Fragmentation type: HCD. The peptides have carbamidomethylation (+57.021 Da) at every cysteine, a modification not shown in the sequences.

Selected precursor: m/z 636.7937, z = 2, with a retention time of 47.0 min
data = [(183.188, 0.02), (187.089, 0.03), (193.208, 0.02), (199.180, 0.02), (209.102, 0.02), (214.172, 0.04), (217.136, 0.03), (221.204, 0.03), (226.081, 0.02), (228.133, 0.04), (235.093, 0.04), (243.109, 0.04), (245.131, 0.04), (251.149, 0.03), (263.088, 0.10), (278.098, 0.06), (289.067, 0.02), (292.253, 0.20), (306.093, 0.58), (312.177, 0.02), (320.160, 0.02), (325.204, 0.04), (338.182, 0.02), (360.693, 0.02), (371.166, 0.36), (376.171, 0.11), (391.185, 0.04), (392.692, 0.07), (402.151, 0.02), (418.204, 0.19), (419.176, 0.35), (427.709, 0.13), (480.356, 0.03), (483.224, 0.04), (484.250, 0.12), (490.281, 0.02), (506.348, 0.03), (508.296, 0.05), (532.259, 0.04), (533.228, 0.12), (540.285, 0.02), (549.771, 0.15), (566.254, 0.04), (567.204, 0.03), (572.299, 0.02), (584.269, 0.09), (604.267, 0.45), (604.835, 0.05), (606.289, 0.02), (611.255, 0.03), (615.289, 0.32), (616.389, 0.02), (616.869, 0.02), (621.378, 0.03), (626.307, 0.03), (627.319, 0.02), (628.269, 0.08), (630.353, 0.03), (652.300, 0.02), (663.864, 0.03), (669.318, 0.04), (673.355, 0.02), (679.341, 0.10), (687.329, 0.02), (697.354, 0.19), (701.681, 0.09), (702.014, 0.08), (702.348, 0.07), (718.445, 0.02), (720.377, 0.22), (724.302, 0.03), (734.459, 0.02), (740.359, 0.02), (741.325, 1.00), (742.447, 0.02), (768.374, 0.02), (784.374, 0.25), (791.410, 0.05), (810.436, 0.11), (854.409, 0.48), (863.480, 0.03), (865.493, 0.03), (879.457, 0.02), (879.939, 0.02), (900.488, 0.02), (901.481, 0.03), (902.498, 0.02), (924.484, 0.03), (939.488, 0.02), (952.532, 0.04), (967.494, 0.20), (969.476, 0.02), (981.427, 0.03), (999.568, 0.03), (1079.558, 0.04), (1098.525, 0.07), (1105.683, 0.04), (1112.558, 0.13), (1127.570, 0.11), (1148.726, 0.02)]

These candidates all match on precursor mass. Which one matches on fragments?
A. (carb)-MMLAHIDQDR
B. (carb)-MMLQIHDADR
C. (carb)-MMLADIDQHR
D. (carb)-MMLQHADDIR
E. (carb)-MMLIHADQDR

Pick E, (carb)-MMLIHADQDR. In terms of matched b and y ions, the counts are 11 for A, 8 for B, 9 for C, 8 for D and 16 for E.

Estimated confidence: high, 99%
Matched peaks: 741.325 = y6, 306.093 = b2, 854.409 = y7, 604.267 = y5, 371.166 = y6²⁺, 419.176 = b3, 967.494 = y8, 418.204 = y3, 549.771 = y9²⁺, 427.709 = y7²⁺, 484.250 = y8²⁺, 533.228 = y4, 1098.525 = y9, 278.098 = a2, 532.259 = b4, 669.318 = b5, 245.131 = internal ML, 391.185 = a3, 483.224 = b8-H2O²⁺, 724.302 = y6-NH3, 217.136 = internal ML-CO, 251.149 = internal IH, 740.359 = b6, 209.102 = internal HA